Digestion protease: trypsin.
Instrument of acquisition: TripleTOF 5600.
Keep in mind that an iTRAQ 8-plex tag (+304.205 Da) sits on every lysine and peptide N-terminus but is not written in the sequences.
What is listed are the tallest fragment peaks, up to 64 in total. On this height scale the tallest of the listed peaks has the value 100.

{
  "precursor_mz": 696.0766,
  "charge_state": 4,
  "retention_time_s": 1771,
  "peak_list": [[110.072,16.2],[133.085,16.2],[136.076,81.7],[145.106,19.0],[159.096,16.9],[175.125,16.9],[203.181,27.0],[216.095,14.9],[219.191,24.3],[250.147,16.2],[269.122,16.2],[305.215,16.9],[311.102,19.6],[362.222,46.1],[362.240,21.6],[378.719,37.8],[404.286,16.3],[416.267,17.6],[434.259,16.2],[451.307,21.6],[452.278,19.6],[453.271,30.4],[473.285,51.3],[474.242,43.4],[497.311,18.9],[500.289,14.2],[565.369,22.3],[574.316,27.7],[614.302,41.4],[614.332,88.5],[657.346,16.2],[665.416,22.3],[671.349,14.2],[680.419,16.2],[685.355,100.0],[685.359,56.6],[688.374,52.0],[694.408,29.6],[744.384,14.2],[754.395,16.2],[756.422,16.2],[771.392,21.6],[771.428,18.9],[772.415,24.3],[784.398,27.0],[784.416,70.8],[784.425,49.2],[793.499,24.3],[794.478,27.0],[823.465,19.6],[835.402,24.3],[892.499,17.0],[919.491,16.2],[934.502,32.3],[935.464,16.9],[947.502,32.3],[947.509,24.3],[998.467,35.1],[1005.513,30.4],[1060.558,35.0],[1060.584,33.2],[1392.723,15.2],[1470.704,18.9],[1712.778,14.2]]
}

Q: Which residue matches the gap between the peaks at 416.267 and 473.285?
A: Difference 57.018, in line with glycine (G) (residue mass 57.021).

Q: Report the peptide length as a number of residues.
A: It contains 21 residues.

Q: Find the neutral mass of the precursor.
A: 2780.277 Da, the result of (m/z minus 1.00728) times 4.

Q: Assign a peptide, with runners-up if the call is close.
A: GHDAVYIMYDNEAYM[Oxidation]NTGIQR
Confidence in the match: very high

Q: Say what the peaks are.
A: 110.072 imm. H, 136.076 imm. Y, 175.125 y1, 250.147 b2++, 305.215 cleaved tag, 362.240 b1, 416.267 y3, 473.285 y4, 474.242 b6++, 574.316 y5, 614.332 b3, 671.349 y6-NH3, 685.359 b4, 688.374 y6, 756.422 a5, 784.425 b5, 835.402 y7, 919.491 a6, 947.502 b6, 998.467 y8, 1005.513 y9-CH4SO, 1060.584 b7, 1712.778 b12

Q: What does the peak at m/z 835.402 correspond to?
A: That's y7 at m/z 835.402, in other words the last 7 residues (MNTGIQR), charge 1+.